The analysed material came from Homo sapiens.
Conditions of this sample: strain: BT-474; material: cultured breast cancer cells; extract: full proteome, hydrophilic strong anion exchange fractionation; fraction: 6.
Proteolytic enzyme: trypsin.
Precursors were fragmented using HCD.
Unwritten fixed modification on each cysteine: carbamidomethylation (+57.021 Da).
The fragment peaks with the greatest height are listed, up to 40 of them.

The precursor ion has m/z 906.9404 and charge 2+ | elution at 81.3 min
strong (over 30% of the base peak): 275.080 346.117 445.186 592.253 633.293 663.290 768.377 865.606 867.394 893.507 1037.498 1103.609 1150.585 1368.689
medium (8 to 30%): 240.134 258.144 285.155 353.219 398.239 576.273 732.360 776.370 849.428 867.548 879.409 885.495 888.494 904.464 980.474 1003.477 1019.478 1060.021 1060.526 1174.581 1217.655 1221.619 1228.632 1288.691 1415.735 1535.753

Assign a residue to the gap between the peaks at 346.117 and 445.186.
Difference 99.069, in line with valine (V) (residue mass 99.068).

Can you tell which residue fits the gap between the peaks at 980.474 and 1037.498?
Peak-to-peak difference 57.024; matches glycine (G), residue mass 57.021.

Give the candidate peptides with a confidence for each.
[Carbamyl]-CAAVFALGTFVGNSAER (prob. 0.99)

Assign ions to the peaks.
m/z 346.117: b3
m/z 1037.498: y10
m/z 445.186: b4
m/z 663.290: b6
m/z 592.253: b5
m/z 1368.689: y13
m/z 1150.585: y11
m/z 633.293: y6
m/z 275.080: b2
m/z 980.474: y9
m/z 1221.619: y12
m/z 732.360: y7
m/z 776.370: b7
m/z 576.273: y5

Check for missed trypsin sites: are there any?
None.

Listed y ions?
y5, y6, y7, y9, y10, y11, y12 and y13.